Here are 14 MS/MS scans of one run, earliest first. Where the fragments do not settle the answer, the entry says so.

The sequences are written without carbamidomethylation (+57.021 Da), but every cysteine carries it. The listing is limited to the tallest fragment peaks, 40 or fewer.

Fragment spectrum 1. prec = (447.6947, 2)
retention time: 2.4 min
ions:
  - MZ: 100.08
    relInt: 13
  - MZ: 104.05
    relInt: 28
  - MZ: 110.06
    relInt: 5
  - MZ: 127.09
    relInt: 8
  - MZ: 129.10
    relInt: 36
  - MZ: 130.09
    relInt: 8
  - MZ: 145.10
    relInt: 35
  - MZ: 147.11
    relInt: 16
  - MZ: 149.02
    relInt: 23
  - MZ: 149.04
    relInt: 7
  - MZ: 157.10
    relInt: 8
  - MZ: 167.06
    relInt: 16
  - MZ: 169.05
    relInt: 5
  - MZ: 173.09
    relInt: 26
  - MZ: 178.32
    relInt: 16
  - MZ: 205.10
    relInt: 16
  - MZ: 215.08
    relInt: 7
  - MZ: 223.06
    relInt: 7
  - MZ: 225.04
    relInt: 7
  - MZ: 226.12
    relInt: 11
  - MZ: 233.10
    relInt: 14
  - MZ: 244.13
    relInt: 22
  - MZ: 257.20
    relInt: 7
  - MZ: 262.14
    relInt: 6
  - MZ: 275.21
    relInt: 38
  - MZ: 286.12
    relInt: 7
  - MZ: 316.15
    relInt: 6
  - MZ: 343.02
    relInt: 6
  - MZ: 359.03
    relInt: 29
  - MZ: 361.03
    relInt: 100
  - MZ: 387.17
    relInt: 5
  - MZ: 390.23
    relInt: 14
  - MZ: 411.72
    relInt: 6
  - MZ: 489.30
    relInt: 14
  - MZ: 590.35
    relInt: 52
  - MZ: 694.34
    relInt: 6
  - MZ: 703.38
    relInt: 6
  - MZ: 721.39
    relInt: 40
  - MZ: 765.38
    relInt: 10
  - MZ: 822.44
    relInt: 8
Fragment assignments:
m/z 147.11: y1 +K
m/z 129.10: y1-H2O
m/z 130.09: y1-NH3
Suggested sequence: VCEGAACK 60%

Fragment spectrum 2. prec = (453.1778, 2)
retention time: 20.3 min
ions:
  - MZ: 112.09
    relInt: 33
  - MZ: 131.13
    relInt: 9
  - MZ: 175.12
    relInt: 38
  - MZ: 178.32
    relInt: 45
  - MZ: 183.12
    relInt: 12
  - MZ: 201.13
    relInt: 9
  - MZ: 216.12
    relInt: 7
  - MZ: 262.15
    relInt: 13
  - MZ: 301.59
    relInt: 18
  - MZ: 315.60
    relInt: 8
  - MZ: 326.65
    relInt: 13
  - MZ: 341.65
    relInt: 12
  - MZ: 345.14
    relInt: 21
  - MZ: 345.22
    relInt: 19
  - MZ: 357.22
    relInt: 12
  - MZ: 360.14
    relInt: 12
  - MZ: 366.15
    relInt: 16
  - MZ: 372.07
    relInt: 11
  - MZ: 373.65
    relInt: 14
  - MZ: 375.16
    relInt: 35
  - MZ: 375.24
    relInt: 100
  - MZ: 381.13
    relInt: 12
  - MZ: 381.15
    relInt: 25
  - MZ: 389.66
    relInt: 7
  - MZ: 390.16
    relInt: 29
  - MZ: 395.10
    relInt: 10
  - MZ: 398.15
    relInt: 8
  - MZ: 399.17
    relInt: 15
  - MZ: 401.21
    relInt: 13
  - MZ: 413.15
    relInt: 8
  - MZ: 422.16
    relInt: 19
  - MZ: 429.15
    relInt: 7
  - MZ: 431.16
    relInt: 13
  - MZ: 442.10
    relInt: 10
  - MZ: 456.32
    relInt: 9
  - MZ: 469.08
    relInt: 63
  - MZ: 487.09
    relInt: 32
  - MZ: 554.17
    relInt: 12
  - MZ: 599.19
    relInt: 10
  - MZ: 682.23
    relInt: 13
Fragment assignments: nothing assigned
Suggested sequence: unassigned

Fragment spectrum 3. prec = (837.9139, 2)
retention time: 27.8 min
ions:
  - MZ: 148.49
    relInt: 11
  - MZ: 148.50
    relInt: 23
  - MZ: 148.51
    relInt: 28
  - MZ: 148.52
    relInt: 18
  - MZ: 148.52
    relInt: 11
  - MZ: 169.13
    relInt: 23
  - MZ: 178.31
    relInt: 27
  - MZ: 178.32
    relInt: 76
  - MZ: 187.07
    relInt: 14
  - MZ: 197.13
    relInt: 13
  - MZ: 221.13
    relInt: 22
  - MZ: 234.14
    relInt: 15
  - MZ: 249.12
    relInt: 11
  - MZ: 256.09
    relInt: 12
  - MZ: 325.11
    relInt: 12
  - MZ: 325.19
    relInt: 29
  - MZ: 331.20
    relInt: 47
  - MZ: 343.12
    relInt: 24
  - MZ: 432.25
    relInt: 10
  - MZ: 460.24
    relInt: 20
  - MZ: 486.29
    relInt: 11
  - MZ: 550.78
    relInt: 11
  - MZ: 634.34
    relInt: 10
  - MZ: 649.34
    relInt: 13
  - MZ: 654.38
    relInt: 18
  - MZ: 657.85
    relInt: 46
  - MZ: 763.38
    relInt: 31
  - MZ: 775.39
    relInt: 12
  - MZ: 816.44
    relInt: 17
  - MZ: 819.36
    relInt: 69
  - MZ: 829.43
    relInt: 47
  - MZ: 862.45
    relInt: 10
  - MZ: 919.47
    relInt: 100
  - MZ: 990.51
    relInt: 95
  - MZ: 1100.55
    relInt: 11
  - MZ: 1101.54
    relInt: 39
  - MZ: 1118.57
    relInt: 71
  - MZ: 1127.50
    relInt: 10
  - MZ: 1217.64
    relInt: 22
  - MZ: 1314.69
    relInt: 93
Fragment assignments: nothing assigned
Suggested sequence: unknown

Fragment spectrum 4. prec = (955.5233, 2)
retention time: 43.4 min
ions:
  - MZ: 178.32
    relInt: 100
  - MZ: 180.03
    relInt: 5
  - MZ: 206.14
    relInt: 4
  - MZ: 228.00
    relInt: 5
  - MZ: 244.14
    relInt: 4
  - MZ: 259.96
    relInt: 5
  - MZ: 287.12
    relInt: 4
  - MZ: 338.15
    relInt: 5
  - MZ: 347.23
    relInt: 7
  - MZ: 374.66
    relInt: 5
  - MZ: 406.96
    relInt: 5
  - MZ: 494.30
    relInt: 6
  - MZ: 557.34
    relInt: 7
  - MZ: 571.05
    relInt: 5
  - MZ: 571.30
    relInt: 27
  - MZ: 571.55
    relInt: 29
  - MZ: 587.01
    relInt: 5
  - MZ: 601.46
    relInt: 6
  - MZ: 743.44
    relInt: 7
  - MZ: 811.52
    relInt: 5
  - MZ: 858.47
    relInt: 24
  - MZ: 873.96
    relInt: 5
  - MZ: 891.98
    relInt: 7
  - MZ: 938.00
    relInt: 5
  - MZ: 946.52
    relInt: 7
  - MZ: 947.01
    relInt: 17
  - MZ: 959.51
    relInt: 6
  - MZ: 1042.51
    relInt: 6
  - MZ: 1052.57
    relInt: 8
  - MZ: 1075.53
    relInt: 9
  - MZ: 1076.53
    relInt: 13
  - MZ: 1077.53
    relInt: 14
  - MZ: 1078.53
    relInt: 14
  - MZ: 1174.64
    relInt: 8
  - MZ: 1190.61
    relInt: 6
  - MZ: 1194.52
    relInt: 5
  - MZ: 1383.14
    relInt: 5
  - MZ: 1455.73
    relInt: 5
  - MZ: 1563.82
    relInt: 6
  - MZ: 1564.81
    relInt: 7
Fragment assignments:
m/z 347.23: y3 +SLK
m/z 494.30: y4 +F
m/z 1052.57: y9
m/z 244.14: b2 +SR
m/z 557.34: b5 +VTI
m/z 743.44: b7 +SV
m/z 858.47: b8 +D
m/z 959.51: b9 +T
m/z 1174.64: b11 +SK
m/z 1563.82: b14 +NQF
m/z 873.96: b16-NH3²⁺
m/z 946.52: prec-H2O²⁺
m/z 947.01: prec-NH3²⁺
m/z 1564.81: b14 isotope
Suggested sequence: SRVTISVDTSKNQFSLK 99%
Cleavages seen: 8 of 16
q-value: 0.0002

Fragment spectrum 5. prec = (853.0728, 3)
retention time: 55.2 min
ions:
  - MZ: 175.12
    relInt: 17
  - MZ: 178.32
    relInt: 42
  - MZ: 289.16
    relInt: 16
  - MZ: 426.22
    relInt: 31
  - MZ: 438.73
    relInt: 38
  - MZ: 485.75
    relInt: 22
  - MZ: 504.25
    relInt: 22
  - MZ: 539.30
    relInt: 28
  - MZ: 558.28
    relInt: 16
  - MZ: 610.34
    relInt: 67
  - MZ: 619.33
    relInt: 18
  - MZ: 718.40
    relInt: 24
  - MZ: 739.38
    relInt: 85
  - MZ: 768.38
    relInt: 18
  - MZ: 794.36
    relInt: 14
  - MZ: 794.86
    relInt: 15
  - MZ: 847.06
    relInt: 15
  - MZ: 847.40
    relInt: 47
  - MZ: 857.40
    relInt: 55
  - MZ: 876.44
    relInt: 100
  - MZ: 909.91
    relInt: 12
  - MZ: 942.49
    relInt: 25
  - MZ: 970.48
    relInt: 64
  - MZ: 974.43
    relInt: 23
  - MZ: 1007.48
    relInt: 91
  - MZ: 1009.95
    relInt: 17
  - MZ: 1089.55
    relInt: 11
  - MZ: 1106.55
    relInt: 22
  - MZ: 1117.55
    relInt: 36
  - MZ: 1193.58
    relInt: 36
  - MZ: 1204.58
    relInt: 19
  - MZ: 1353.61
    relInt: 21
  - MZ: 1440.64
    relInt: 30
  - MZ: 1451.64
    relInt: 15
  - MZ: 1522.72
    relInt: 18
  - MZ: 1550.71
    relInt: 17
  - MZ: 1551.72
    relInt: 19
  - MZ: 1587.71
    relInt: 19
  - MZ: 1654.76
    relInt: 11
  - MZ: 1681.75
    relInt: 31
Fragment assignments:
m/z 175.12: y1 +R
m/z 289.16: y2 +N
m/z 426.22: y3 +H
m/z 539.30: y4 +L
m/z 610.34: y5 +A
m/z 739.38: y6 +E
m/z 876.44: y7 +H
m/z 438.73: y7²⁺
m/z 1007.48: y8 +M
m/z 504.25: y8²⁺
m/z 1106.55: y9 +V
m/z 1193.58: y10 +S
m/z 1353.61: y11 +C
m/z 1440.64: y12 +S
m/z 1587.71: y13 +F
m/z 794.36: y13²⁺
m/z 558.28: b4
m/z 857.40: b7 +QGN
m/z 970.48: b8 +I
m/z 485.75: b8²⁺
m/z 1117.55: b9 +F
m/z 1204.58: b10 +S
m/z 1451.64: b12 +CS
m/z 1550.71: b13 +V
m/z 1681.75: b14 +M
m/z 909.91: b15²⁺ +H
m/z 974.43: b16²⁺ +E
m/z 1009.95: b17²⁺ +A
m/z 942.49: a8
m/z 1089.55: a9
m/z 1522.72: a13
m/z 847.06: prec-H2O³⁺
m/z 847.40: prec-NH3³⁺
m/z 794.86: y13²⁺ isotope
m/z 1551.72: b13 isotope
Suggested sequence: SRWQQGNIFSCSVMHEALHNR 99%
Cleavages seen: 15 of 20
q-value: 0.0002
Taxon: Homo sapiens

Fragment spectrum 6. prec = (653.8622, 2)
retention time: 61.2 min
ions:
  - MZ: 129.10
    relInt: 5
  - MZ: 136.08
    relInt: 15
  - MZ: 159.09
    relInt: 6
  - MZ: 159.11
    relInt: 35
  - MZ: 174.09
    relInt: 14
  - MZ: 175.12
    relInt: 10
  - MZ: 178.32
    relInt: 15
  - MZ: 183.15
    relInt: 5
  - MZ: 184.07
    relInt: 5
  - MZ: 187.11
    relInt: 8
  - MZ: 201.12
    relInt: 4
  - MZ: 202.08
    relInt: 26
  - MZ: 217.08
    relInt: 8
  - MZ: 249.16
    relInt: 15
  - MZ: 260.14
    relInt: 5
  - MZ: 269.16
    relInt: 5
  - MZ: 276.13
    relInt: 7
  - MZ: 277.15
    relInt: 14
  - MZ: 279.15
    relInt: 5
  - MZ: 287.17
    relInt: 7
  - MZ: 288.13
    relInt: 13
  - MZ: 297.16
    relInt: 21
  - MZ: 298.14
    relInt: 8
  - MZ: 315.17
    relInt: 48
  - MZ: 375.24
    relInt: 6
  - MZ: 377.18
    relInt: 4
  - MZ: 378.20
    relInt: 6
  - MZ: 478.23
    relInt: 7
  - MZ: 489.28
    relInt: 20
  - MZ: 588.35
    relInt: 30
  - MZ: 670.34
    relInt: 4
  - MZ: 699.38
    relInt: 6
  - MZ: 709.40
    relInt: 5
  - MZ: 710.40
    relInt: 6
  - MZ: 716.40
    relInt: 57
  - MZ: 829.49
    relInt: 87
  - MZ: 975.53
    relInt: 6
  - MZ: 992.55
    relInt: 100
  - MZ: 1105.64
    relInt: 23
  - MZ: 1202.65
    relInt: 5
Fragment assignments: nothing assigned
Suggested sequence: unidentified

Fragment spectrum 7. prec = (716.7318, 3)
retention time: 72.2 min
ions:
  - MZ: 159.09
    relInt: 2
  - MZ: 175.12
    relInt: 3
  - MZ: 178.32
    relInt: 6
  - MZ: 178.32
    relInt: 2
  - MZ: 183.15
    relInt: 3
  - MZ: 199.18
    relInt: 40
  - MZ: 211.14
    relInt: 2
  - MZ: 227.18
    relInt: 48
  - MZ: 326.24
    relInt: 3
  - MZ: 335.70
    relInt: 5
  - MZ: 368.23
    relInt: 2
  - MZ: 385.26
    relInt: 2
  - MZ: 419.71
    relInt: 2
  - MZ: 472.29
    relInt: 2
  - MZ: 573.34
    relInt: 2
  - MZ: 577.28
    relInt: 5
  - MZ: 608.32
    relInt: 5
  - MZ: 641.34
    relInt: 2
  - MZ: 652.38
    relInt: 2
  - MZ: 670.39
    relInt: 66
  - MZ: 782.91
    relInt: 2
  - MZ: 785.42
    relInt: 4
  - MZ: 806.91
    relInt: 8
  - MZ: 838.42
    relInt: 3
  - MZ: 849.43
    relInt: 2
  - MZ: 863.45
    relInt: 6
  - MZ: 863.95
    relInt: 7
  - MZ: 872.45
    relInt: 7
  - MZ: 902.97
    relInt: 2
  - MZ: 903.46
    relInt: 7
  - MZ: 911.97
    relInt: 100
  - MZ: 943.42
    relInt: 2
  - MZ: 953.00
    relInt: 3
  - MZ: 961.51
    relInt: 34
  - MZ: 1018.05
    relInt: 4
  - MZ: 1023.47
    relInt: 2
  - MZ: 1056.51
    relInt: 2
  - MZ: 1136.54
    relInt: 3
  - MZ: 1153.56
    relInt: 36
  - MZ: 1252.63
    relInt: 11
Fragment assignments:
m/z 175.12: y1 +R
m/z 385.26: y3 +PL
m/z 472.29: y4 +S
m/z 573.34: y5 +T
m/z 670.39: y6 +P
m/z 335.70: y6²⁺
m/z 785.42: y7 +D
m/z 872.45: y8 +S
m/z 806.91: y14²⁺
m/z 863.45: y15²⁺ +L
m/z 911.97: y16²⁺ +P
m/z 608.32: y16³⁺
m/z 961.51: y17²⁺ +V
m/z 641.34: y17³⁺
m/z 1018.05: y18²⁺ +I
m/z 227.18: b2 +II
m/z 326.24: b3 +V
m/z 368.23: y3-NH3
m/z 652.38: y6-H2O
m/z 902.97: y16-H2O²⁺
m/z 903.46: y16-NH3²⁺
m/z 953.00: y17-NH3²⁺
m/z 199.18: a2
m/z 183.15: int. PL-CO
m/z 211.14: int. PL
m/z 863.95: y15²⁺ isotope
Suggested sequence: IIVPLNNRENISDPTSPLR 99%
Cleavages seen: 12 of 18
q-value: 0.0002
Taxon: Homo sapiens

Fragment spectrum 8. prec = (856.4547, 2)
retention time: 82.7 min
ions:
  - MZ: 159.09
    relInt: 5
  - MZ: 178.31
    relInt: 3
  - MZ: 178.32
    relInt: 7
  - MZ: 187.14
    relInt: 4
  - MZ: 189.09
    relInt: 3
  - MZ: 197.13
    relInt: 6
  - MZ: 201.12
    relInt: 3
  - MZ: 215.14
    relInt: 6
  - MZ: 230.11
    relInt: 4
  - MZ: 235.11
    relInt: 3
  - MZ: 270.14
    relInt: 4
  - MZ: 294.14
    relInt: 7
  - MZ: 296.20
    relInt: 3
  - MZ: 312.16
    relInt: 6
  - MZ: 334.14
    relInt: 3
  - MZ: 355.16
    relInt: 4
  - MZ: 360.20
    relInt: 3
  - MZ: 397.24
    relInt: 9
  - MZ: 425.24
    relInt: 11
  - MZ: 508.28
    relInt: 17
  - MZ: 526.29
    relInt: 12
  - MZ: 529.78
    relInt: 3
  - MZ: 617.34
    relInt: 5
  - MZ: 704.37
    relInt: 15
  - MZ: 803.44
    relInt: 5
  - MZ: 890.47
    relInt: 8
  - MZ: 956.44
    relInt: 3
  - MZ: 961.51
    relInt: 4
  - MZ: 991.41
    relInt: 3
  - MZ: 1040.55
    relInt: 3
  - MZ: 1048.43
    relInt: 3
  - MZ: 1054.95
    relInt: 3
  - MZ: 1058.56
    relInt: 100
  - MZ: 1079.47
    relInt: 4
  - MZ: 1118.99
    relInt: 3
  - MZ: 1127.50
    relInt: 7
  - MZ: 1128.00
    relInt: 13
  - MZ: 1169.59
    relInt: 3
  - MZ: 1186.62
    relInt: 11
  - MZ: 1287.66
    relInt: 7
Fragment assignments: nothing assigned
Suggested sequence: unknown

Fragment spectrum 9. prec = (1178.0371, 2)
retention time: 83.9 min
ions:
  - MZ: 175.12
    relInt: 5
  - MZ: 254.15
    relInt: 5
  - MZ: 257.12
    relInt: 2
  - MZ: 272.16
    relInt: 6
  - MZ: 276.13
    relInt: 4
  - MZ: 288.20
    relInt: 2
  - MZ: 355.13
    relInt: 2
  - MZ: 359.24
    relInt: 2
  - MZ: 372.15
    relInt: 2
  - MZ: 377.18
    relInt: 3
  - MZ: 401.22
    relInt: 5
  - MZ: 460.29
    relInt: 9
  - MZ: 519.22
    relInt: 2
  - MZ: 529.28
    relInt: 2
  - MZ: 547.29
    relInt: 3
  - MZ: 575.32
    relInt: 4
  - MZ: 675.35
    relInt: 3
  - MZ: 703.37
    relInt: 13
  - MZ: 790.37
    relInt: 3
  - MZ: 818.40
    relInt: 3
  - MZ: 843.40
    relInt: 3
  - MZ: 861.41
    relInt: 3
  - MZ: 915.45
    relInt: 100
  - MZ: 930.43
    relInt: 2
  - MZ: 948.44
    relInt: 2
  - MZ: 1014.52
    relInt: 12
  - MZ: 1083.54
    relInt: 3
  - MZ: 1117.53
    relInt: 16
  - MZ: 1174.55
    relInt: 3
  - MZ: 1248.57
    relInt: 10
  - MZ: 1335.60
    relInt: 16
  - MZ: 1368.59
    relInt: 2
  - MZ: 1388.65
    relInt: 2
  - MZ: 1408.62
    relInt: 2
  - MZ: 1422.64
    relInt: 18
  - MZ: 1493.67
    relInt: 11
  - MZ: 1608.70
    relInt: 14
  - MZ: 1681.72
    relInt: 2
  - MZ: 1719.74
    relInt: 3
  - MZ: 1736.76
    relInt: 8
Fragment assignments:
m/z 175.12: y1 +R
m/z 288.20: y2 +I
m/z 359.24: y3 +A
m/z 460.29: y4 +T
m/z 575.32: y5 +D
m/z 703.37: y6 +Q
m/z 818.40: y7 +D
m/z 915.45: y8 +P
m/z 1014.52: y9 +V
m/z 1174.55: y10 +C
m/z 1408.62: y12 +SM(+15.99)
m/z 272.16: b3 +GLT
m/z 547.29: b5 +FQ
m/z 675.35: b6 +Q
m/z 254.15: b3-H2O
m/z 401.22: b4-H2O
m/z 529.28: b5-H2O
m/z 843.40: b8-NH3
m/z 930.43: b9-NH3
m/z 1117.53: b11-CH4SO
m/z 257.12: int. QQ
m/z 276.13: int. FQ
m/z 377.18: int. TFQ
Suggested sequence: GLTFQQNASSM(+15.99)CVPDQDTAIR 99%
Cleavages seen: 14 of 20
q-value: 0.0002

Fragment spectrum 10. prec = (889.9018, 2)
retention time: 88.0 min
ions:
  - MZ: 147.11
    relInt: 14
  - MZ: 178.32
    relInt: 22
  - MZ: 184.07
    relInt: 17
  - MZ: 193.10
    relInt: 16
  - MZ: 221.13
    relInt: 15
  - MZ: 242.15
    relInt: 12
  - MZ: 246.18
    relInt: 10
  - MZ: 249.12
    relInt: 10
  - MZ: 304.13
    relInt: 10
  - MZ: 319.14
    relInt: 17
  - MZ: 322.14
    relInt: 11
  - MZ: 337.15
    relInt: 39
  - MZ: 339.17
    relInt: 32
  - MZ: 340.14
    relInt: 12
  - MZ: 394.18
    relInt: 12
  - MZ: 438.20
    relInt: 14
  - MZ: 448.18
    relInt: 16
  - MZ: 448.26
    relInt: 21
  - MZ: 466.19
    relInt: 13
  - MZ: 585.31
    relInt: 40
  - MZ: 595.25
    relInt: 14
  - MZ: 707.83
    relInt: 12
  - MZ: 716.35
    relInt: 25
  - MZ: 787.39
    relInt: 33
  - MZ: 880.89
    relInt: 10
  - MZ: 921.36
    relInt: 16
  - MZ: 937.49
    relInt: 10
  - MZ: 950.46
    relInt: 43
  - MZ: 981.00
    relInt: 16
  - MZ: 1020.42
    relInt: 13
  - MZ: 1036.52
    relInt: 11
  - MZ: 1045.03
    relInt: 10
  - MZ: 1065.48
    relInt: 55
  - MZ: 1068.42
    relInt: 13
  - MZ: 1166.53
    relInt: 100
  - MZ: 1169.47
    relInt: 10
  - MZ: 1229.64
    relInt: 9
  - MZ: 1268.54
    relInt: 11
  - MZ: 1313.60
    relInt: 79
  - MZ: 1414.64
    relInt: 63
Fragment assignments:
m/z 147.11: y1 +K
m/z 246.18: y2 +V
m/z 448.26: y3 +W(+15.99)
m/z 585.31: y4 +H
m/z 716.35: y5 +M
m/z 787.39: y6 +A
m/z 950.46: y7 +Y
m/z 1065.48: y8 +D
m/z 1166.53: y9 +T
m/z 1313.60: y10 +F
m/z 1414.64: y11 +T
m/z 707.83: y11²⁺
m/z 466.19: b5
m/z 184.07: b3-H2O
m/z 448.18: b5-H2O
m/z 595.25: b6-H2O
m/z 438.20: a5
m/z 880.89: prec-H2O²⁺
m/z 221.13: int. TF-CO
m/z 249.12: int. TF
m/z 304.13: int. GYT-H2O
m/z 322.14: int. GYT
m/z 340.14: int. HW(+15.99)
Suggested sequence: GSGYTFTDYAMHW(+15.99)VK 85%
Cleavages seen: 11 of 14

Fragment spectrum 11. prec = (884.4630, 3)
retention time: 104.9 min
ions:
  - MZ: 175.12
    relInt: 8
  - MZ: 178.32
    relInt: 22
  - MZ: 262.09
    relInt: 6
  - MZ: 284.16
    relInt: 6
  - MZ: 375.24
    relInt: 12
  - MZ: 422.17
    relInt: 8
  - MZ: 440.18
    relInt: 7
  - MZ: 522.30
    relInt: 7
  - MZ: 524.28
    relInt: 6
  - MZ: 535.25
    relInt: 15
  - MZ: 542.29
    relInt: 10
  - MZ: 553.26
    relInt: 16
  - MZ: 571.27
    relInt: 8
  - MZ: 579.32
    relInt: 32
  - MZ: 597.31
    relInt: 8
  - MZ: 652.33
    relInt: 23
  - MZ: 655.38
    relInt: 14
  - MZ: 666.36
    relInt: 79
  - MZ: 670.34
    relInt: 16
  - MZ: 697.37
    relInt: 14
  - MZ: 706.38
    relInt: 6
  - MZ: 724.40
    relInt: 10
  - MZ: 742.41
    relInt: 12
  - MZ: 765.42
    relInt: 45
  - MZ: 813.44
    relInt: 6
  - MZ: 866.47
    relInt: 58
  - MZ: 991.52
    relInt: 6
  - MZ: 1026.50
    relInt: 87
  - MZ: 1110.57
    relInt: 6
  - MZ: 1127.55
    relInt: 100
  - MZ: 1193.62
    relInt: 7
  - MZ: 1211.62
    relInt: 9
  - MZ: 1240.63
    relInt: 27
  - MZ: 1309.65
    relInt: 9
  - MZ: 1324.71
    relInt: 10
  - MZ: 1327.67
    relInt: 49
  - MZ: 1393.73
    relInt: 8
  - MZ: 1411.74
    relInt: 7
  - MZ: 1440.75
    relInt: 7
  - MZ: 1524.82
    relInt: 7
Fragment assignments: nothing assigned
Suggested sequence: unassigned

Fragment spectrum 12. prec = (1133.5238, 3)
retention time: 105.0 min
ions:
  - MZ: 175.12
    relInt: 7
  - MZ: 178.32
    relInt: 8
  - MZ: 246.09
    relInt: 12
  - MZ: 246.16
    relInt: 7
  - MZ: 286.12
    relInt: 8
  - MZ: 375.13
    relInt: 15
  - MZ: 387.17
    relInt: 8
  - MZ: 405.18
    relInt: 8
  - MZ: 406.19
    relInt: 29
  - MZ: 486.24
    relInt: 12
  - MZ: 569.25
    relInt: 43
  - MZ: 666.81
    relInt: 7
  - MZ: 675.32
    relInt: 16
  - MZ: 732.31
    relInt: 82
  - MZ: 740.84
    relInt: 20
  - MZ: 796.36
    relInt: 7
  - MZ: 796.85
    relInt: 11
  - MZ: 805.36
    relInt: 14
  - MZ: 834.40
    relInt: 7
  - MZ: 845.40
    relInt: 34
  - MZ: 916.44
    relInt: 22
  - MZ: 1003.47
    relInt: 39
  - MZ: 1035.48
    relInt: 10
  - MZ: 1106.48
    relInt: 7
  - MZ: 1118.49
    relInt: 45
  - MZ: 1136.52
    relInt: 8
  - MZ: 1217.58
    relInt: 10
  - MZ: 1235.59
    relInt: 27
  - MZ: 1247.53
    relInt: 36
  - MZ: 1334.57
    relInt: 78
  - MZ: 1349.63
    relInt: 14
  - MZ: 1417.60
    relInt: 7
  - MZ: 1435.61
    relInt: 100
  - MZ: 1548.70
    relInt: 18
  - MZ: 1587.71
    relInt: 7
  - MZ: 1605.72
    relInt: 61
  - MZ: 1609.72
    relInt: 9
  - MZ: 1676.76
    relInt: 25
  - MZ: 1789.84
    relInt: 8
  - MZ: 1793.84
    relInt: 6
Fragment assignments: nothing assigned
Suggested sequence: no peptide assigned

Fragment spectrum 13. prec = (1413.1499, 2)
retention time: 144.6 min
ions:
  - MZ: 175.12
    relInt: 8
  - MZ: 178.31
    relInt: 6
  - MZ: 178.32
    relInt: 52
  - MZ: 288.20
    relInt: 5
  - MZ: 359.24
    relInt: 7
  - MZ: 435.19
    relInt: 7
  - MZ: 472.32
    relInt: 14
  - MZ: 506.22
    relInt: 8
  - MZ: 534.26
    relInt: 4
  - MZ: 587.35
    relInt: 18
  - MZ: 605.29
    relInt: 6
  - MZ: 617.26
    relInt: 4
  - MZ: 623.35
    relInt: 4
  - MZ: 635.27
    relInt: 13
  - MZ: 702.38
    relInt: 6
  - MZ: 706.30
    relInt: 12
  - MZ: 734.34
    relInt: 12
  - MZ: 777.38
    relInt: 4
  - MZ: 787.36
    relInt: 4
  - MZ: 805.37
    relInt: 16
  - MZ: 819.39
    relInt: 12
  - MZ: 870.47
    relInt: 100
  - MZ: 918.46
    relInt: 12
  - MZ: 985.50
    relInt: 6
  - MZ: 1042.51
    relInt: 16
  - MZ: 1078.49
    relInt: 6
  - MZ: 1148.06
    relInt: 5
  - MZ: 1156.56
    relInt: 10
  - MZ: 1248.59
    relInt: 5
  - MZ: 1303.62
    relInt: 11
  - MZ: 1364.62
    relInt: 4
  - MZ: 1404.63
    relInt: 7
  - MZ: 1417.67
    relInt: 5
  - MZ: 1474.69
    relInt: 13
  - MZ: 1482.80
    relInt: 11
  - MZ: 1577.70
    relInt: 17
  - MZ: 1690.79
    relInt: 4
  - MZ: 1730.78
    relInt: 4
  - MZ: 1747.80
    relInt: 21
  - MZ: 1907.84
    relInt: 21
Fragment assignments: nothing assigned
Suggested sequence: no peptide assigned

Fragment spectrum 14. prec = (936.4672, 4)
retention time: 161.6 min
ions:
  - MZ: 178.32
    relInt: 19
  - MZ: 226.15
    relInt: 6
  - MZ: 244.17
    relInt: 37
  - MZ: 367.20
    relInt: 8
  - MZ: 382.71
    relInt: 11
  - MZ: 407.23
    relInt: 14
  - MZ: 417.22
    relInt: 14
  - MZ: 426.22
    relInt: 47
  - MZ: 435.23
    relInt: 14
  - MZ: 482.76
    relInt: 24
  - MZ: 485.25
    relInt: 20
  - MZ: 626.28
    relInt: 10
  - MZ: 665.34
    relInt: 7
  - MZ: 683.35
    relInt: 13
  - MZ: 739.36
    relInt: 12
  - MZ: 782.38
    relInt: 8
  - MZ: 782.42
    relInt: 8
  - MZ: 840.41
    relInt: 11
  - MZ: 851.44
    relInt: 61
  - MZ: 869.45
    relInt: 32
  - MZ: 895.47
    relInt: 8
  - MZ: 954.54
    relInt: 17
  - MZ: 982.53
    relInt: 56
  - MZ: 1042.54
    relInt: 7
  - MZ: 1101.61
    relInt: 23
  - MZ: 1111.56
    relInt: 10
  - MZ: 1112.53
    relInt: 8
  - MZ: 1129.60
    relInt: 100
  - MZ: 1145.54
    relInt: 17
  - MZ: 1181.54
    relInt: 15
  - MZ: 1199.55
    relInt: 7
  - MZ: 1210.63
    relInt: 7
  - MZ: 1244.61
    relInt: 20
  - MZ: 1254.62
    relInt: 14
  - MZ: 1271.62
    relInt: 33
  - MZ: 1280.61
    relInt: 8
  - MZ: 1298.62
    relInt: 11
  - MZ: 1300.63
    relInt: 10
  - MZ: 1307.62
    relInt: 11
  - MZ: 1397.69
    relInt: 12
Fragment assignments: nothing assigned
Suggested sequence: unidentified

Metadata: This sample is of Homo sapiens origin. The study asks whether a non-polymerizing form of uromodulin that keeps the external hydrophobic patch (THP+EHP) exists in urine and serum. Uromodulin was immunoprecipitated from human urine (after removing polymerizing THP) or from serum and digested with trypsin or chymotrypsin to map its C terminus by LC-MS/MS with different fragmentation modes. The proteins had been digested by trypsin. Frag. method: HCD.